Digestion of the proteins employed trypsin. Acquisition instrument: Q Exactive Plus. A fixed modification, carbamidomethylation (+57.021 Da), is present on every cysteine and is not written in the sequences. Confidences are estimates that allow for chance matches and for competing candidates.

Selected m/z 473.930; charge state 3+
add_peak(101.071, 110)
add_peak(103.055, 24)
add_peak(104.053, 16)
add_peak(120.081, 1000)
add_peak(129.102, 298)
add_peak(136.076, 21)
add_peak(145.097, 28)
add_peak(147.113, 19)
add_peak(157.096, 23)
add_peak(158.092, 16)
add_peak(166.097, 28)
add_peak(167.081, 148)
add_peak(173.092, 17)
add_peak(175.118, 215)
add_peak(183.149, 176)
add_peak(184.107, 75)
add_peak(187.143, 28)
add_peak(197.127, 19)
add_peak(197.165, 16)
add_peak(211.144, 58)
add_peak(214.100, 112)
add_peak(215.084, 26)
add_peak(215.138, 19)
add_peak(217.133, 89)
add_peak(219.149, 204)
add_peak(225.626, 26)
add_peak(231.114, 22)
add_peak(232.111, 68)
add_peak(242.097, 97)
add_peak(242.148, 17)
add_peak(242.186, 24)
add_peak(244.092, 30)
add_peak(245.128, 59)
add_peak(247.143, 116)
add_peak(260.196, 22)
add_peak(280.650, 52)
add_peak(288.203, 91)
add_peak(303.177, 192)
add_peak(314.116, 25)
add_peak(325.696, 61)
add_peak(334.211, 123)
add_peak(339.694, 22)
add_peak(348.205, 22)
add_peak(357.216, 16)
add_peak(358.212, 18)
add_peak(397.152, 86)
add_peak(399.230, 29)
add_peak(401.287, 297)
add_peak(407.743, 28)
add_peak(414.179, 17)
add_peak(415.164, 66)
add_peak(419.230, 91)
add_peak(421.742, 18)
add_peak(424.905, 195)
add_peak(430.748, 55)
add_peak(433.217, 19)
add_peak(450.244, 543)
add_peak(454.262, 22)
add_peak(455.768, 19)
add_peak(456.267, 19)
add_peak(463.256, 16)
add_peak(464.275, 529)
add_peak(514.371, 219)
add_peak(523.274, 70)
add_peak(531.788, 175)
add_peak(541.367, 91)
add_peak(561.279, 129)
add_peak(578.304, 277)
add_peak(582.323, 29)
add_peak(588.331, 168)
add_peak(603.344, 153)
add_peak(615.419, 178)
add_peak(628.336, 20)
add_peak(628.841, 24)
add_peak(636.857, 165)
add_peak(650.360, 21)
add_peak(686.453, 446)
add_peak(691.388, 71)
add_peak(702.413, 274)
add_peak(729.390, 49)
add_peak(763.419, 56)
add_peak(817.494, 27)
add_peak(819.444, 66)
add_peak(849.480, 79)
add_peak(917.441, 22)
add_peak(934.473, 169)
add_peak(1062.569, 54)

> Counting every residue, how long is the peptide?
The peptide has 12 residues.

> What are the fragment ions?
{"175.12": "y1 +R", "303.18": "y3 +GA", "450.24": "y4 +F", "225.63": "y4(2+)", "578.30": "y5 +Q", "691.39": "y6 +L", "819.44": "y7 +Q", "934.47": "y8 +D", "1062.57": "y9 +K", "531.79": "y9(2+)", "588.33": "y10(2+) +I", "636.86": "y11(2+) +P", "424.91": "y11(3+)", "245.13": "b2 +FP", "358.21": "b3 +I", "729.39": "b6 +KDQ", "421.74": "b7(2+) +L", "158.09": "y1-NH3", "433.22": "y4-NH3", "561.28": "y5-NH3", "917.44": "y8-NH3", "523.27": "y9-NH3(2+)", "628.34": "y11-NH3(2+)", "217.13": "a2", "183.15": "int(PI-CO)", "211.14": "int(PI)", "242.15": "int(QL)", "242.19": "int(IK)", "244.09": "int(DQ)", "454.26": "int(PIKD)", "582.32": "int(PIKDQ)", "101.07": "immonium Q", "120.08": "immonium F", "628.84": "y11-NH3(2+) isotope"}

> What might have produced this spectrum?
FPIKDQLQFGAR, secure